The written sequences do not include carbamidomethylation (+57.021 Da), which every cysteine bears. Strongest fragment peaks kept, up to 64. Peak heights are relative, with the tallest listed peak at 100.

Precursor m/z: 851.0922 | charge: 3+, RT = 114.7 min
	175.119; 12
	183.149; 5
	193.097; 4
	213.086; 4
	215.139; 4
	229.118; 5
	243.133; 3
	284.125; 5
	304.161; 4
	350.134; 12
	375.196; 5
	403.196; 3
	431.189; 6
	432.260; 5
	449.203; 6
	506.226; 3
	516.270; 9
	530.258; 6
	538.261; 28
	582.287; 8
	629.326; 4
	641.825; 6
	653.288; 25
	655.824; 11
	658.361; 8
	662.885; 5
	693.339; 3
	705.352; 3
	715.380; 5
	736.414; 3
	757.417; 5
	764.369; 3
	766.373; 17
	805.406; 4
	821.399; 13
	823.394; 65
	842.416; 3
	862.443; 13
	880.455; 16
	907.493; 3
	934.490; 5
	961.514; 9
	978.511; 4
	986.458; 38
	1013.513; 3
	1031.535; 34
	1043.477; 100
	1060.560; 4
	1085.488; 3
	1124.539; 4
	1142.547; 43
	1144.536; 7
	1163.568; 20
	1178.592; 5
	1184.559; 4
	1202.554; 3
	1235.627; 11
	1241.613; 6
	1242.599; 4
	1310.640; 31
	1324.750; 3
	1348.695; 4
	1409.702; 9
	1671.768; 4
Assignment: ADYVGFKVPDAFVVGYGLDYAER
Assignment confidence: 99%
Molecular formula: C120H171N27O35; Calculated mass: 2550.2431 Da; Precursor mass error: +4.6 ppm; Protein's organism: Bacillus atrophaeus; Observed mass: 2550.255 Da; Order taken from the database: A1-Y3, K7-V8, P9-A11, L18-D19
Identified fragments: y1 = 175.119, PD internal = 213.086, LD internal = 229.118, PDA internal = 284.125, y2 = 304.161, b3 = 350.134, y3 = 375.196, y7-H2O²⁺ = 403.196, b4-H2O = 431.189, VGFK internal = 432.260, b4 = 449.203, b5 = 506.226, PDAFV internal = 530.258, y4 = 538.261, b11²⁺ = 582.287, PDAFVV internal = 629.326, b6 = 653.288, b12²⁺ = 655.824, b13²⁺ = 705.352, y6 = 766.373, y7 = 823.394, b8-H2O = 862.443, b8 = 880.455, y8 = 986.458, y9 = 1043.477, b21²⁺ = 1124.539, y10 = 1142.547, b11 = 1163.568, y11 = 1241.613, b12 = 1310.640, b13 = 1409.702

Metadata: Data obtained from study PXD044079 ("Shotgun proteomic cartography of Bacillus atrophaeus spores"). The sample material stems from Bacillus atrophaeus ATCC 9372. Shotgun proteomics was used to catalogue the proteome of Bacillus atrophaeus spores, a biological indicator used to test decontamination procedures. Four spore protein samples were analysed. Conditions of this sample: strain: ATCC 9372; material: spores; extract: SDS-PAGE single band, trypsin digest. Protein cleavage by trypsin. Instrument = Q Exactive HF.